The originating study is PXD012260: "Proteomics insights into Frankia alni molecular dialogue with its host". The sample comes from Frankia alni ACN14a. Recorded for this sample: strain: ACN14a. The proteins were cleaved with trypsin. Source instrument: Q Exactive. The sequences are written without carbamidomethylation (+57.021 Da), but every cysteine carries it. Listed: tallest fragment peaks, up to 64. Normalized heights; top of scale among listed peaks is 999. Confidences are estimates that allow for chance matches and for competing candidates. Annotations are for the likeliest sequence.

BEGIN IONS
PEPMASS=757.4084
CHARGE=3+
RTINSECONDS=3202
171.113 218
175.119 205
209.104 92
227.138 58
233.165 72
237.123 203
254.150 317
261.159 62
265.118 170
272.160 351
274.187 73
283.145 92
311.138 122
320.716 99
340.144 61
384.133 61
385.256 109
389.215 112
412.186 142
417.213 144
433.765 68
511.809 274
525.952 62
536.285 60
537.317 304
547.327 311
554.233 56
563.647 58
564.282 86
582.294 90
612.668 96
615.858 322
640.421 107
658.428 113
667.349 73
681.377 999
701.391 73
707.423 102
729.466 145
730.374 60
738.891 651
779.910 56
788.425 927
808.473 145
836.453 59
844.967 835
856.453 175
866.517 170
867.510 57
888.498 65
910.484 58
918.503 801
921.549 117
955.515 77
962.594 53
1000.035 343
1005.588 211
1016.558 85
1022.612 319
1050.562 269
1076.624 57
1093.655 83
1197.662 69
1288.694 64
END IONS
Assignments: 175.12 y1 +R, 385.26 y3 +PL, 640.42 y5 +VR, 320.72 y5(2+), 1022.61 y9, 511.81 y9(2+), 1093.66 y10 +A, 547.33 y10(2+), 615.86 y11(2+) +H, 681.38 y12(2+) +M, 738.89 y13(2+) +D, 788.43 y14(2+) +V, 844.97 y15(2+) +I, 918.50 y16(2+) +F, 1000.04 y17(2+) +Y, 1050.56 y18(2+) +T, 171.11 b2 +GL, 272.16 b3 +T, 582.29 b5 +YF, 1005.59 y9-NH3, 1076.62 y10-NH3, 730.37 y13-NH3(2+), 779.91 y14-NH3(2+), 836.45 y15-NH3(2+), 254.15 b3-H2O, 417.21 b4-H2O, 564.28 b5-H2O, 209.10 int(HA), 233.17 int(FI-CO), 237.12 int(TY-CO), 261.16 int(FI), 265.12 int(TY), 283.15 int(YF-CO), 311.14 int(YF), 340.14 int(MHA), 384.13 int(DMH), 412.19 int(TYF)
Assignment: GLTYFIVDMHAPGVEVRPLR (confidence 99%)
PTMs: none
Calculated monoisotopic mass: 2269.2041 Da
Mass error: -0.3 ppm
Matched intensity: 78%
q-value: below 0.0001
Precursor neutral mass: 2269.203 Da
Residues whose order the peaks leave open: G1-L2, P12-E15, V16-R17, P18-L19
Looks chimeric with: LGM[Oxidation]FELTGLPPAPR, 2+, precursor 757.91. Ions: 537.32 y5, 707.42 y7, 808.47 y8, 921.55 y9, 1197.66 y11